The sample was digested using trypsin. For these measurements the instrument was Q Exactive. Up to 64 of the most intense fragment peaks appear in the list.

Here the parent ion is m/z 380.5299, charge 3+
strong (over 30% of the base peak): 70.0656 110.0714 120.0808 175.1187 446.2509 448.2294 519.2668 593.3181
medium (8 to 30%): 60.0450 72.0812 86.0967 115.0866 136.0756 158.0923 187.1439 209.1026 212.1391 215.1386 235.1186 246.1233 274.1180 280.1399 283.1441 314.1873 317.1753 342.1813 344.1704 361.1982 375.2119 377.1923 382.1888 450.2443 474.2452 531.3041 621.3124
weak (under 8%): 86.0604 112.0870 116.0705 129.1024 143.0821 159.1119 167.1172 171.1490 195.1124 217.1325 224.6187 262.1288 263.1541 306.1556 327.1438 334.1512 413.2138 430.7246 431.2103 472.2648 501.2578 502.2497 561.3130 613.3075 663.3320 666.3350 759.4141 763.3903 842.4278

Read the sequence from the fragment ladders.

Charge 3+ and m/z 380.5299 put the neutral mass of the precursor at 1138.568 Da.

From the C-terminus, the y series, with water plus one proton (19.018) as its origin:
y1 175.1187: +156.1009 = R
y2 361.1982: +186.0795 = W
y3 448.2294: +87.0312 = S
y4 519.2668: +71.0374 = A
y5 666.3350: +147.0682 = F
y6 763.3903: +97.0553 = P
Intact peptide (MH+) less the final y ion: 376.18 = a stretch that the mass alone does not identify

The b ions, taken from the N-terminus, build up from a proton (1.007):
b2 143.0821: +142.0748 = a gap consistent with A + A
b3 280.1399: +137.0578 = H
b4 377.1923: +97.0524 = P
b5 474.2452: +97.0529 = P
b6 621.3124: +147.0672 = F

Result: <gap 142.0748>HPPFASWR, incomplete where a mass is shown.

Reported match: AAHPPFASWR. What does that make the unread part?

The gap of 142.0748 is AA, calculated 142.074.
The peptide's calculated mass is 1138.567 Da.

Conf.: 0.99
Peaks accounted for: 60.0450 [imm. S], 70.0656 [imm. P], 110.0714 [imm. H], 112.0870 [imm. R-NH3], 115.0866 [a2], 120.0808 [imm. F], 143.0821 [b2], 158.0923 [y1-NH3], 167.1172 [int. PP-CO], 175.1187 [y1], 195.1124 [int. PP], 209.1026 [int. AH], 224.6187 [y3++], 235.1186 [int. HP], 246.1233 [int. SW-CO], 262.1288 [b3-H2O], 274.1180 [int. SW], 280.1399 [b3], 306.1556 [int. AHP], 342.1813 [int. PPF], 344.1704 [y2-NH3], 361.1982 [y2], 377.1923 [b4], 430.7246 [y7++], 446.2509 [a5], 448.2294 [y3], 474.2452 [b5], 501.2578 [y4-H2O], 519.2668 [y4], 593.3181 [a6], 621.3124 [b6], 666.3350 [y5], 763.3903 [y6], 842.4278 [y7-H2O]